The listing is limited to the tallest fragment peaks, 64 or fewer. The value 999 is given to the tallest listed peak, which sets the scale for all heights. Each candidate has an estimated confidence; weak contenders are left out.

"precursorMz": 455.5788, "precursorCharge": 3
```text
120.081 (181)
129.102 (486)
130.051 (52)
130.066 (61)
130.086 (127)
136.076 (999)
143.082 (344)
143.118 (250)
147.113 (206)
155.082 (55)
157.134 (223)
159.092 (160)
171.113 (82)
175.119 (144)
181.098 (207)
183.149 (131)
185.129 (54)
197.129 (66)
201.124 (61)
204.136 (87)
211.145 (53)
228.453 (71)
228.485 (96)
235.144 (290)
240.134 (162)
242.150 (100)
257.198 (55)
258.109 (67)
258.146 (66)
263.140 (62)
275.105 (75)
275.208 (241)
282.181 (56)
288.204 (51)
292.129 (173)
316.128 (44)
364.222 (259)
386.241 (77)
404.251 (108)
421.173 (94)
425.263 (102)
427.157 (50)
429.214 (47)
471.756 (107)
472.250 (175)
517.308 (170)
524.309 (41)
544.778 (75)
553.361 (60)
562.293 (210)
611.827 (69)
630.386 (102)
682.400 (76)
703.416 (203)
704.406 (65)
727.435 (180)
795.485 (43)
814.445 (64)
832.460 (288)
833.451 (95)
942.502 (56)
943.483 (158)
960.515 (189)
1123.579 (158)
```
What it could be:
#1 AAVYQEWLEKK (0.99)
Modifications: none
Chemical formula: C64H97N15O18
Precursor error: +0.7 ppm
Intensity explained: 64%
Bond coverage: 8 of 10
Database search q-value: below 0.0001
Source protein: Microtubule-associated protein 9 (MAP9, Q49MG5)
Position in protein: 426-436
Neutral mass: 1363.715 Da
Order not fixed by the main ion series: W7-L8
Assignments: 129.102 y1-H2O; 130.086 y1-NH3; 136.076 imm. Y; 143.082 b2; 143.118 int AV-CO; 147.113 y1; 159.092 imm. W; 171.113 int AV; 235.144 int VY-CO; 240.134 int EK-H2O; 242.150 b3; 257.198 y2-H2O; 258.109 int QE; 258.146 int EK; 263.140 int VY; 275.208 y2; 292.129 int YQ; 316.128 int EW; 386.241 y3-H2O; 404.251 y3; 421.173 int YQE; 429.214 int EWL; 471.756 y7-H2O^2+; 472.250 y7-NH3^2+; 562.293 y8^2+; 611.827 y9^2+; 703.416 y5; 814.445 y6-H2O; 832.460 y6; 942.502 y7-H2O; 960.515 y7; 1123.579 y8

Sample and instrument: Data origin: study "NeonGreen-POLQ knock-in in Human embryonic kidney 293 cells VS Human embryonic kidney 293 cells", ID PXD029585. The specimen is from Homo sapiens. Nuclear extracts (5 mg) immunoprecipitated with mNeonGreen-Trap magnetic agarose beads, on-bead trypsin/LysC digestion, C18 StageTip desalting; label-free nanoLC-MS/MS on Orbitrap Exploris 480. Experimental condition: strain: HEK-293T; material: nuclear extract; extract: mNeonGreen-Trap immunoprecipitation. Digestion: trypsin. The measurements used Orbitrap Exploris 480 as the mass spectrometer and HCD for fragmentation.